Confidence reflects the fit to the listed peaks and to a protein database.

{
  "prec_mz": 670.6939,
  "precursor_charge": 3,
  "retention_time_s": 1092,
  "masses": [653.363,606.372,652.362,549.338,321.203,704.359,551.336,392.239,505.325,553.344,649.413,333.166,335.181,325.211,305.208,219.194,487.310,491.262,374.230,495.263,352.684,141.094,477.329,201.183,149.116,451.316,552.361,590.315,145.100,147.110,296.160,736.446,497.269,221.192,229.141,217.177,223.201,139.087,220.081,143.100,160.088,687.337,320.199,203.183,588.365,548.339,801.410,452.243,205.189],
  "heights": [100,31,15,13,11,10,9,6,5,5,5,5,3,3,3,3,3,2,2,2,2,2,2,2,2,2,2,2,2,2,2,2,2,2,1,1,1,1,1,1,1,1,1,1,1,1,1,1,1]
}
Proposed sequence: (+304.21)-GNNNPPTSTSSPTK(+304.21) - 0.90
Molecular formula: C70[13C]14H140N24[15N]2O30
Calculated mass: 2009.0639 Da
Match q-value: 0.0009
Organism: Penaeus vannamei
Precursor neutral mass: 2009.060 Da
Residues whose order the peaks leave open: G1-N3, P6-S10
Fragment ions: 451.316 -> y1; 552.361 -> y2; 649.413 -> y3; 325.211 -> y3^2; 736.446 -> y4; 590.315 -> b3; 704.359 -> b4; 801.410 -> b5; 687.337 -> b4-NH3

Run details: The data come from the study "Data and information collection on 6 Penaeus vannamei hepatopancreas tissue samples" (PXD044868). This sample is of Penaeus vannamei origin. Recorded for this sample: material: hepatopancreas; treatment: white spot syndrome virus infection; time: 12 h post infection. Digestion protease: trypsin. The peptides were measured on Q Exactive HF.